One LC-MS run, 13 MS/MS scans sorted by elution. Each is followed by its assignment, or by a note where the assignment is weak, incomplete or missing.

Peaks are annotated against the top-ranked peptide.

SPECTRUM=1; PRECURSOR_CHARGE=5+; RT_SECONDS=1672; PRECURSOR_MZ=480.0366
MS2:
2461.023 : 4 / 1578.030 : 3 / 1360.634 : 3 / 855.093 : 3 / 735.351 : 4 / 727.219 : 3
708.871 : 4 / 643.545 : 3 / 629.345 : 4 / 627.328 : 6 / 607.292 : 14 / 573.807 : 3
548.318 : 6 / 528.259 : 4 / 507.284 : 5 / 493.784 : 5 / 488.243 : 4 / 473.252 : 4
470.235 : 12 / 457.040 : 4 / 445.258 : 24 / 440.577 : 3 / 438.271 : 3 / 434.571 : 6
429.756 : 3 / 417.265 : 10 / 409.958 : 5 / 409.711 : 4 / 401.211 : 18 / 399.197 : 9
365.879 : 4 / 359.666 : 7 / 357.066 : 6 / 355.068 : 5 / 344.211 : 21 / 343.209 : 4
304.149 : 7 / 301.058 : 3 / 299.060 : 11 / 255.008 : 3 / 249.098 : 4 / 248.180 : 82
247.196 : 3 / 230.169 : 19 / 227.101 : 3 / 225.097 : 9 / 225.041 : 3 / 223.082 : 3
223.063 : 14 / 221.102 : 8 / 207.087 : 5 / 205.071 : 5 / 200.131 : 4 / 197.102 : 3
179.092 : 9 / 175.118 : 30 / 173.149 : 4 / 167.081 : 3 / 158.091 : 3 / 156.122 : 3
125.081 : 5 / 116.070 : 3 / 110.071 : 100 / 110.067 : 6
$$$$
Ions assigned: none
Best match: no reliable match

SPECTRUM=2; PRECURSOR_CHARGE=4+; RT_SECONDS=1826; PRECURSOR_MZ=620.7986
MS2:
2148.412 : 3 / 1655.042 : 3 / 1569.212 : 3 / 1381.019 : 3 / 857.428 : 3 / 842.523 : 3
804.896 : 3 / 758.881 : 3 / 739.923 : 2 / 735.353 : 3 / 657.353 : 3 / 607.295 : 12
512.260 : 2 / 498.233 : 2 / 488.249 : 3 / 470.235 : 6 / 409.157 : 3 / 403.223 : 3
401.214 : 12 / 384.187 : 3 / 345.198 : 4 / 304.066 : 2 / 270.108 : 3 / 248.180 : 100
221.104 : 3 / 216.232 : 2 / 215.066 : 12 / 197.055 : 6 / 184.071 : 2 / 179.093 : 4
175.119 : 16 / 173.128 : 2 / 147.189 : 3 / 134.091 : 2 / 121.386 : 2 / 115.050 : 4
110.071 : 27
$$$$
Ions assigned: none
Best match: unidentified

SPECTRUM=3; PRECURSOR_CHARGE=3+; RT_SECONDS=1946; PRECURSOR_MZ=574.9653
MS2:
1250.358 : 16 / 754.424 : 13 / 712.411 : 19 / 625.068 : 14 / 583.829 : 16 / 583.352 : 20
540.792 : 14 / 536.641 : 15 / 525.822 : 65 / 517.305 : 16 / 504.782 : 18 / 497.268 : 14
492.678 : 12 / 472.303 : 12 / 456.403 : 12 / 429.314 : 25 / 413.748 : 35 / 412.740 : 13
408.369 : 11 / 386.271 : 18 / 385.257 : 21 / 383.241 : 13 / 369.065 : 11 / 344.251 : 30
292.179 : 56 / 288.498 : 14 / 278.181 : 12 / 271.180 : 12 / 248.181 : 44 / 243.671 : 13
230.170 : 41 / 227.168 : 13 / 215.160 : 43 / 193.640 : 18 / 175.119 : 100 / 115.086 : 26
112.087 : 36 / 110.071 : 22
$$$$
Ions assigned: none
Best match: unknown

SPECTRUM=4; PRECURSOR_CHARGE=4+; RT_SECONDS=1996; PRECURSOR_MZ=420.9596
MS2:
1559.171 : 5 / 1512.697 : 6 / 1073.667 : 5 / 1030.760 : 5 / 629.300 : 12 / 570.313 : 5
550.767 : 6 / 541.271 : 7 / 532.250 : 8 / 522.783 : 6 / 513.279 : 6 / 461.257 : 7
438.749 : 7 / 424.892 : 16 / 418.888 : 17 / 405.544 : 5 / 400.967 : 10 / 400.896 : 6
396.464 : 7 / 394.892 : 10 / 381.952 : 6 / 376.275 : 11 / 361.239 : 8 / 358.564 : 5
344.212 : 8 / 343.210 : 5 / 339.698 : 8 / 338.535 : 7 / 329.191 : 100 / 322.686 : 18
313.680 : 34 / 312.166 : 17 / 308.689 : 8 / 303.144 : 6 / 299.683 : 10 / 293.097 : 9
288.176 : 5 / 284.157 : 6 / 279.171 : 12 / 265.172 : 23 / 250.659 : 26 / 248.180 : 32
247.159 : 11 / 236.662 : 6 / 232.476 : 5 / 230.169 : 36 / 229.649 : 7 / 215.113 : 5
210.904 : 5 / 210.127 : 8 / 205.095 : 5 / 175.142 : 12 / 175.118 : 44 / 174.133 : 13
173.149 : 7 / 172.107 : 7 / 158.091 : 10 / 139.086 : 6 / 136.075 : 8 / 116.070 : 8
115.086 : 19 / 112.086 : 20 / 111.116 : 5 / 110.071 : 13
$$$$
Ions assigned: none
Best match: no confident match

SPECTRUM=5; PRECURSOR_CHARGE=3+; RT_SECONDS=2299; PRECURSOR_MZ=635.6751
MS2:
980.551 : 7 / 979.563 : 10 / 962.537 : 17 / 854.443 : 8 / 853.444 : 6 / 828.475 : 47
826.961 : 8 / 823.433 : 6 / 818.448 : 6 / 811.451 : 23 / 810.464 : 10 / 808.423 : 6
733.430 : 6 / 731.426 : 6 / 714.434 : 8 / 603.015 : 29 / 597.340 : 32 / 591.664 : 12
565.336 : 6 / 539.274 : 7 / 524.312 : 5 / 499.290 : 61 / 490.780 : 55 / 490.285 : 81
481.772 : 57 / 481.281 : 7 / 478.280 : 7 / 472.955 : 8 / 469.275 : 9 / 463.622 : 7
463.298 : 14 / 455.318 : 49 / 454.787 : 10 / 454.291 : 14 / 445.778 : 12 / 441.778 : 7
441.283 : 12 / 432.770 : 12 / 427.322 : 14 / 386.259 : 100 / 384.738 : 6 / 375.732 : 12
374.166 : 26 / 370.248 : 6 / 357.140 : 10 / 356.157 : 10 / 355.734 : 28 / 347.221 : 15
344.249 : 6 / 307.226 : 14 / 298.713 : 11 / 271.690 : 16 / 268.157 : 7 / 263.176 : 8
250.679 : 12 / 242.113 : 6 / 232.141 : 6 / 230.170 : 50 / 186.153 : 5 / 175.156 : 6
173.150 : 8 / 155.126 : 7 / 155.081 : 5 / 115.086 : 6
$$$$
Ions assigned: none
Best match: unassigned

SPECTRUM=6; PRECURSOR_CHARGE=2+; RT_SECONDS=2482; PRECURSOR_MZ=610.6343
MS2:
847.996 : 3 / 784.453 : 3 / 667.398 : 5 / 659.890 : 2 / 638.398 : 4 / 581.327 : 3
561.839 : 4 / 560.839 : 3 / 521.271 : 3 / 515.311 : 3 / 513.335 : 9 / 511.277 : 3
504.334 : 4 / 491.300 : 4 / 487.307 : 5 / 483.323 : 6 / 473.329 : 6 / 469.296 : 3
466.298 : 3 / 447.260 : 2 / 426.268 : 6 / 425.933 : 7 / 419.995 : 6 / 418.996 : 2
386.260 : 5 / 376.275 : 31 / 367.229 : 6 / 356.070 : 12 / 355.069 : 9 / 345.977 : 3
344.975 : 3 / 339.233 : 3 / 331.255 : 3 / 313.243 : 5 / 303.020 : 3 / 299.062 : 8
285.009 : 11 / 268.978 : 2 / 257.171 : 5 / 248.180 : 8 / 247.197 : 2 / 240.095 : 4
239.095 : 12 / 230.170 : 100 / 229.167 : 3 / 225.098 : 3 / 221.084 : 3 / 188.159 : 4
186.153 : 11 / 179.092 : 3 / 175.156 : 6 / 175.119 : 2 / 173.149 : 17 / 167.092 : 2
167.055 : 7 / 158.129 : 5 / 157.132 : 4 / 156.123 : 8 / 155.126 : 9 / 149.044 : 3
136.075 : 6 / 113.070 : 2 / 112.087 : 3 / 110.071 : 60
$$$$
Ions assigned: none
Best match: none found

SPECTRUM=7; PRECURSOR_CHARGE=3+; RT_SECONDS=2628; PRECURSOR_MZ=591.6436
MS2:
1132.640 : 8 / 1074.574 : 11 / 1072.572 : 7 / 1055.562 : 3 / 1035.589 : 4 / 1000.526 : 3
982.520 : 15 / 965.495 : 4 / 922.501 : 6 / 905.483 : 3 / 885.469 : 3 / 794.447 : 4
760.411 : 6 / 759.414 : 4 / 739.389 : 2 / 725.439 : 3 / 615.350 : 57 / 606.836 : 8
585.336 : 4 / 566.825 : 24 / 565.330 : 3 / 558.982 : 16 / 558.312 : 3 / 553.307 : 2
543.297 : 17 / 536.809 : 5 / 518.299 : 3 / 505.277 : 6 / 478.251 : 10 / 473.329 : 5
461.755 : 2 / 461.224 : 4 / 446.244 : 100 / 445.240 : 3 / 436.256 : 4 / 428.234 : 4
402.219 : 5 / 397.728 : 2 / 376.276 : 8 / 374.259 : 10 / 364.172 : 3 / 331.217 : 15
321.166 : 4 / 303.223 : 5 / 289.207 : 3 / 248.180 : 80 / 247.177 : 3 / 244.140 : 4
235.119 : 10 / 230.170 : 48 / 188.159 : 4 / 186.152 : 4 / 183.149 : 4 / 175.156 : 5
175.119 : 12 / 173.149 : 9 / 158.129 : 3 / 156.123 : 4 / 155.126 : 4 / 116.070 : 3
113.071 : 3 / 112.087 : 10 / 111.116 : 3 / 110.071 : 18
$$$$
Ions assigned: none
Best match: no peptide assigned

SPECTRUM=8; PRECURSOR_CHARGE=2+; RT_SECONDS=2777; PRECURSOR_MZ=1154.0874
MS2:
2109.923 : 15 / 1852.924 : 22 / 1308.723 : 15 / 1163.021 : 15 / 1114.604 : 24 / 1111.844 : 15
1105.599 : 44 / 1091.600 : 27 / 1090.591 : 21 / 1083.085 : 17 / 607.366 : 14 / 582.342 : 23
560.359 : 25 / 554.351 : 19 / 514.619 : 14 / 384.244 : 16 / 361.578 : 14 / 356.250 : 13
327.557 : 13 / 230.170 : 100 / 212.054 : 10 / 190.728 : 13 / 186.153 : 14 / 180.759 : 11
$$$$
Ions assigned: y3+ = 560.359 | b5+ = 1091.600 | tag ion = 230.170
Best match: [+229.1629]-EVEM[+15.9949]K[+229.1629]GVWS[+79.9663]M[+15.9949]PSK[+229.1629]
Confidence: 35%

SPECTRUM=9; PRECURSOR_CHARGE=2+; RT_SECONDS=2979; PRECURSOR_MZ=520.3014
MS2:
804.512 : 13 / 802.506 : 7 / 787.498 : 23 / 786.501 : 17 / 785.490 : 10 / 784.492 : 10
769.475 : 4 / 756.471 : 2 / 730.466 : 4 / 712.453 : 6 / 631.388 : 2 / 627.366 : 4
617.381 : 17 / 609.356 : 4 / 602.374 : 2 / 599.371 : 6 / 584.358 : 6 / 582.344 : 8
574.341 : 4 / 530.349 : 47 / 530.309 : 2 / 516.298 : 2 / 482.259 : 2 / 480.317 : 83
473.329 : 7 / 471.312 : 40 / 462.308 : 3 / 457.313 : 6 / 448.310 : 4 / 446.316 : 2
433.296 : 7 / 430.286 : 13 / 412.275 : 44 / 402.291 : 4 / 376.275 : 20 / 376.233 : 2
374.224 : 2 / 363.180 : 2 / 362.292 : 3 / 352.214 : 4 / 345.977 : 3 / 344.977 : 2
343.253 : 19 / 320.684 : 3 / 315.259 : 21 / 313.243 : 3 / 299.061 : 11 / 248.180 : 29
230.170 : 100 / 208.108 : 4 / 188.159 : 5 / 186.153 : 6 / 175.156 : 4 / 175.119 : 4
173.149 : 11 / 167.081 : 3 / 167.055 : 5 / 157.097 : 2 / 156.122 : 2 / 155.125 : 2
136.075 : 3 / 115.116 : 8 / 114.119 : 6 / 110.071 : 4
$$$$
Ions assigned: none
Best match: not identified

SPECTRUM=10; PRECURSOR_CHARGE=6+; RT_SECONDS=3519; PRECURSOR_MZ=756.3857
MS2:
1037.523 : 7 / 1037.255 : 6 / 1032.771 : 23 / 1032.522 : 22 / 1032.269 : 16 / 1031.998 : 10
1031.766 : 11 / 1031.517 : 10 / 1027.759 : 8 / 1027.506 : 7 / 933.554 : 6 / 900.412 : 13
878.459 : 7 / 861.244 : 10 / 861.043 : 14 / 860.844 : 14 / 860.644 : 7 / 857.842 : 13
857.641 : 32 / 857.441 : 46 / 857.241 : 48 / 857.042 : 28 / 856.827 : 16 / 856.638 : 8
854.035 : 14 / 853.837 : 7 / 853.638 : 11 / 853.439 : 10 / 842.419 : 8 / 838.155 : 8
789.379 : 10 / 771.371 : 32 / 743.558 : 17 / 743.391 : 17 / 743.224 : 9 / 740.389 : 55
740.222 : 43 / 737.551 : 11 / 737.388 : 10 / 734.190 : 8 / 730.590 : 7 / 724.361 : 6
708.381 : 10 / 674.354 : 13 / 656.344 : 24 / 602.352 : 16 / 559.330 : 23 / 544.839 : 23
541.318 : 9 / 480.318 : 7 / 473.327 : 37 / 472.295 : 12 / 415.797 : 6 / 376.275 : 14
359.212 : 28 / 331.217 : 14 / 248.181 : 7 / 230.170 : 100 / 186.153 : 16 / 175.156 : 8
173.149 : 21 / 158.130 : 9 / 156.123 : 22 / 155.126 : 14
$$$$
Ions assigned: none
Best match: not identified

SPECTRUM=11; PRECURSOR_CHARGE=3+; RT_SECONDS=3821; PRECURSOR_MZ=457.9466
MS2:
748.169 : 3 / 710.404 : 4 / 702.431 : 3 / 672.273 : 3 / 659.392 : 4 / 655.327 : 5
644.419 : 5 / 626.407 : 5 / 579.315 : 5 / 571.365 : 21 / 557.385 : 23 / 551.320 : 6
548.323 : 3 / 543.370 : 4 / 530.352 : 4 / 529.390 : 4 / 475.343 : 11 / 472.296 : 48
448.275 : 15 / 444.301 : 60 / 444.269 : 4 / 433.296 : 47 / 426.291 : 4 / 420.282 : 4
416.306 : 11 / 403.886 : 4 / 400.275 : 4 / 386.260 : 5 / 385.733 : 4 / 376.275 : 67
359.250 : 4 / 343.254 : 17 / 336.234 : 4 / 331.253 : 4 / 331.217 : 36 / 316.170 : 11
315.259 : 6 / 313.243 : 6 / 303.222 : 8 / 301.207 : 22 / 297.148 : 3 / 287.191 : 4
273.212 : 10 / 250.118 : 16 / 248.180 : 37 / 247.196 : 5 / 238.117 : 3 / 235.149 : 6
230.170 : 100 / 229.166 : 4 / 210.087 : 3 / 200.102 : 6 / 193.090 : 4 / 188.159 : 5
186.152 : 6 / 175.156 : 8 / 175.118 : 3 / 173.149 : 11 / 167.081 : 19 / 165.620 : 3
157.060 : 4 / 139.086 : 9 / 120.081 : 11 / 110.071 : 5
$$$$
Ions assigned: none
Best match: unidentified

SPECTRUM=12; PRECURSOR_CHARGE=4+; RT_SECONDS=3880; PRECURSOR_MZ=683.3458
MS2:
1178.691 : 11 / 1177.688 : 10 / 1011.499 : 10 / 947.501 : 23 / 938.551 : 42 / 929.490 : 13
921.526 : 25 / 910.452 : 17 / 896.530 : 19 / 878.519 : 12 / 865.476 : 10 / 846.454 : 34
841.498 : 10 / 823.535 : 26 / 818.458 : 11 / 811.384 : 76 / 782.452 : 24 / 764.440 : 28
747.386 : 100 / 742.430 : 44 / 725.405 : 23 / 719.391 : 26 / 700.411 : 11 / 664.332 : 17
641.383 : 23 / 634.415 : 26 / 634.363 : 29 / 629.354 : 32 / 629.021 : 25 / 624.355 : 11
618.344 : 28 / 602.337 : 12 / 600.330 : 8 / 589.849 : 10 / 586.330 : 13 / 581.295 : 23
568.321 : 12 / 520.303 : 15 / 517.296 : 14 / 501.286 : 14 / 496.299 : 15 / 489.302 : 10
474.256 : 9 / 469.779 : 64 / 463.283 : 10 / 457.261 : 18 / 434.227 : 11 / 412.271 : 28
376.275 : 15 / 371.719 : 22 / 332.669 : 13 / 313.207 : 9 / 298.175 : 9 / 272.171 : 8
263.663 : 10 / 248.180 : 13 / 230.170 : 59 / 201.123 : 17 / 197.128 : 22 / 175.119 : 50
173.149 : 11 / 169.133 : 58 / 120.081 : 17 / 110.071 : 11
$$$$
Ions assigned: none
Best match: unidentified

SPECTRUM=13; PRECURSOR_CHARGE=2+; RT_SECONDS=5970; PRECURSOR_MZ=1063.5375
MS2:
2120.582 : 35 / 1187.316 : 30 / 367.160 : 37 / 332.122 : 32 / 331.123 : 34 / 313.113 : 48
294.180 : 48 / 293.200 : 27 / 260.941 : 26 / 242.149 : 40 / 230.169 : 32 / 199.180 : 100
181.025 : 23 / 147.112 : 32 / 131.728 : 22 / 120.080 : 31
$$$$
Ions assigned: b3+ = 332.122 | imm(F) = 120.080 | tag ion = 230.169
Best match: [+42.0106]-M[+15.9949]AADESSQNTLRLQFK[+229.1629]
Confidence: 35%

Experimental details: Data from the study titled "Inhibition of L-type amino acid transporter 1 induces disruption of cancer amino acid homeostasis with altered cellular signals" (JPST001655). The sample is from Homo sapiens. Experimental condition: material: biliary tract cancer cells; strain: KKU-100; time: 15 min; extract: Fe(III)-IMAC phosphopeptide enrichment. Proteins were proteolysed with trypsin. Note that the instrument was Q Exactive.